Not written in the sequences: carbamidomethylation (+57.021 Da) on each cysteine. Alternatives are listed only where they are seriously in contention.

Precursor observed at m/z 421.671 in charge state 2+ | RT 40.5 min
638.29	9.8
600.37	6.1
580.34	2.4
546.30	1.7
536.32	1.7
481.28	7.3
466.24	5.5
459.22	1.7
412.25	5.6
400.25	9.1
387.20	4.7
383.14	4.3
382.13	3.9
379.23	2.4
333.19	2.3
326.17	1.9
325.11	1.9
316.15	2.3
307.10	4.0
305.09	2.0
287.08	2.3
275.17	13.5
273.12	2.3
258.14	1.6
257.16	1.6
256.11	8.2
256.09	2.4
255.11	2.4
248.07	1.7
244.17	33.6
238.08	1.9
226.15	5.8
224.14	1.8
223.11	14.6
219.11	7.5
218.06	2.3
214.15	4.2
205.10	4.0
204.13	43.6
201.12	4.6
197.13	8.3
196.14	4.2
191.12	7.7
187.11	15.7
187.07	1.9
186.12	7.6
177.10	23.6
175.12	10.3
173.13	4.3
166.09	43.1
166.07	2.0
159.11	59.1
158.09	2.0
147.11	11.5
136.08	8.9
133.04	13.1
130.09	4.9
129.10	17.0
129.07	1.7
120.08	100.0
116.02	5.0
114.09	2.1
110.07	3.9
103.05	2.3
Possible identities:
1) SVEGSCGF [confident]
PTMs: only the fixed ones | Theoretical neutral mass: 841.3276 Da
Peaks accounted for: 166.09 y1+; 223.11 y2+; 383.14 y3+; 187.11 b2+; 316.15 b3+; 205.10 y2-H2O+; 159.11 a2+; 287.08 internal GSC-H2O; 305.09 internal GSC; 120.08 imm(F); 133.04 imm(C(cam))

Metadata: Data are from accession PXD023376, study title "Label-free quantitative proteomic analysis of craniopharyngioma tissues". Material from Homo sapiens was analysed. Conditions of this sample: material: tumor tissue; clinical group: adamantinomatous craniopharyngioma. Digested with trypsin. Note that the data were acquired on Q Exactive Plus with HCD fragmentation.